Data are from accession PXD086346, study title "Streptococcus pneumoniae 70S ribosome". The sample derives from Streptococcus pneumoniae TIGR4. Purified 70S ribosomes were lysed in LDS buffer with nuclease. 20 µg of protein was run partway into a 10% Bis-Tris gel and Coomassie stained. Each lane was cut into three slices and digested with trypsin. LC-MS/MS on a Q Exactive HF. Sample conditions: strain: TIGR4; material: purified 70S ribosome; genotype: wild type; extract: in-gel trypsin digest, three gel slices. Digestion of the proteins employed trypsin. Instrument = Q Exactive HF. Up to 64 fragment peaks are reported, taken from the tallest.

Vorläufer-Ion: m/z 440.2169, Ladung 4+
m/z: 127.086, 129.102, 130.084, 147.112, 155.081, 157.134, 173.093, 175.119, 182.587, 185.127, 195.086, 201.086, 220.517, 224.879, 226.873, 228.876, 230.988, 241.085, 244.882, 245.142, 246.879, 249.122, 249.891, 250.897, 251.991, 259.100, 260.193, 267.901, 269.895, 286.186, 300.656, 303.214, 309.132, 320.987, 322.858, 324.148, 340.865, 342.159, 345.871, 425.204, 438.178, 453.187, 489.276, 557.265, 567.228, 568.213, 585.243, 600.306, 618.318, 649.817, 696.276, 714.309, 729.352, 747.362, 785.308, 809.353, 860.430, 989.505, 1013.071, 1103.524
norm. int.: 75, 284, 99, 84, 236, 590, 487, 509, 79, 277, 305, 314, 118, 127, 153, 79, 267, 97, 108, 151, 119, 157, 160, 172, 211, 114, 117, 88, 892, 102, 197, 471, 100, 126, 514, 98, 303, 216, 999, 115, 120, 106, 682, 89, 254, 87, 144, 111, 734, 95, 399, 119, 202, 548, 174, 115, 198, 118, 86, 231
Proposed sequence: LAEFGHNELEEGEKR (prob. 0.99)
Modified residues: none; Elemental formula: C75H116N22O27; Precursor error: +0.3 ppm; Backbone bonds with an ion: 7 of 14; Protein: P-type Ca(2+) transporter (SP_1551, A0A0H2UQU8); Residues: 54-68; Protein's organism: Streptococcus pneumoniae; Neutral mass: 1756.838 Da; Residues the ladder does not order: L1-A2, E3-H6, N7-L9, G12-E13
Fragment annotation: {"157.134": "a2", "175.119": "y1", "185.127": "b2", "245.142": "y4^2+", "286.186": "y2-NH3", "300.656": "y5-H2O^2+", "303.214": "y2", "309.132": "int. GHN", "489.276": "y4", "600.306": "y5-H2O", "618.318": "y5", "729.352": "y6-H2O", "747.362": "y6", "1103.524": "y9"}